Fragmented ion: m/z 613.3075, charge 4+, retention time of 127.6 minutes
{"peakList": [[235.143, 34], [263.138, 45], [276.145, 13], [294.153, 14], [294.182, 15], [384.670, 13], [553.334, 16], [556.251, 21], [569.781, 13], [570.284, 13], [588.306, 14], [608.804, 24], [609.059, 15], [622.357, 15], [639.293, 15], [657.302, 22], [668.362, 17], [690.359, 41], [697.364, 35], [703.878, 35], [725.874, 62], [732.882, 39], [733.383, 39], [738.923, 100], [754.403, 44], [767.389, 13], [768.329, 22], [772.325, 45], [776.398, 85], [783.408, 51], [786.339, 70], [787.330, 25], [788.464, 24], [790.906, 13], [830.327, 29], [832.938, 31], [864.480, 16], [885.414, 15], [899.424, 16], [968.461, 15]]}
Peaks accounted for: y(13)++ 783.408 | b(7) 772.325 | y(12)++ isotope 733.383 | y(12)++ 732.882 | y(11)++ 697.364 | parent-H2O++++ 608.804 | b(6) 657.302 | b(5) 556.251 | y(7) 864.480 | y(5) 622.357 | parent-NH3++++ 609.059 | b(6)-H2O 639.293 | y(2) 294.182 | b(8) 885.414 | b(3) 294.153 | b(3)-H2O 276.145
Sequences that fit:
* GVHFDTDLTADDLK[+58.0055]ELAEKFK, 0.50
Precursor neutral mass: 2449.201 Da

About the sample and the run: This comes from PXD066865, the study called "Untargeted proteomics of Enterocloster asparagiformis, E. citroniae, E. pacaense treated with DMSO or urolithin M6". Recorded for this sample: material: cell lysate; treatment: vehicle (DMSO); time: 4 h. Cleavage enzyme: trypsin. MS used: Orbitrap Fusion.